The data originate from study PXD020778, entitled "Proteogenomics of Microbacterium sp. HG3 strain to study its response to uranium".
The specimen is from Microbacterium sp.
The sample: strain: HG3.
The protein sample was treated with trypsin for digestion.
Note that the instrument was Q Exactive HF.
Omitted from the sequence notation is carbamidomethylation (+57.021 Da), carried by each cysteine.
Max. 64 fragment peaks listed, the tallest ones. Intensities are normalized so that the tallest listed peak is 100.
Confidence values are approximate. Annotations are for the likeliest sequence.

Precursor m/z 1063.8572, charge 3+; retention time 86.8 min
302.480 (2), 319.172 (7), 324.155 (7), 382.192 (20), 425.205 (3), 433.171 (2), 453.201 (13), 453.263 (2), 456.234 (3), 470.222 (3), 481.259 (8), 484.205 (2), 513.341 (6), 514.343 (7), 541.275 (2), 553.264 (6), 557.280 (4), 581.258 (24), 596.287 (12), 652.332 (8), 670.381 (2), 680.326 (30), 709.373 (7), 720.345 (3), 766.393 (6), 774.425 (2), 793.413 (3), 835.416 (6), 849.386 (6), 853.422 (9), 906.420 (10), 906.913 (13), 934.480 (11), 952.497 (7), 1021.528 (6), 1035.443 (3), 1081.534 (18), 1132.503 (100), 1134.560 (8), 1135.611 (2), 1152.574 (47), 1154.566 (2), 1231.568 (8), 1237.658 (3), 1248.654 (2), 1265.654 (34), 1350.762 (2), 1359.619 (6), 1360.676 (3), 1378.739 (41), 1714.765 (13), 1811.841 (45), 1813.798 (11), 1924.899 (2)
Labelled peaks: 319.17 is y3 +GSR, 456.23 is y4 +H, 557.28 is y5 +T, 720.35 is y6 +Y, 849.39 is y7 +E, 1035.44 is y9 +GE, 1132.50 is y10 +P, 1231.57 is y11 +V, 1359.62 is y12 +Q, 680.33 is y12 2+, 1714.77 is y15 +PEE, 1811.84 is y16 +P, 906.42 is y16 2+, 1924.90 is y17 +L, 382.19 is b3 +MIH, 481.26 is b4 +V, 596.29 is b5 +D, 709.37 is b6 +L, 766.39 is b7 +G, 853.42 is b8 +S, 952.50 is b9 +V, 1081.53 is b10 +E, 541.28 is b10 2+, 1152.57 is b11 +A, 1265.65 is b12 +I, 1378.74 is b13 +L, 835.42 is b8-H2O, 934.48 is b9-H2O, 1134.56 is b11-H2O, 453.26 is a4, 1237.66 is a12, 324.16 is PPE internal, 453.20 is PPEE internal, 484.21 is PEEQ internal, 581.26 is PPEEQ internal, 906.91 is y16 2+ isotope
Peptide candidates:
* MIHVDLGSVEAILPPEEQVPGEEYTHGSR (prob. 99%)
Elemental formula: C139H217N37O47S
Calculated monoisotopic mass: 3188.5448 Da
Precursor mass error: +1.5 ppm
Matched intensity: 88%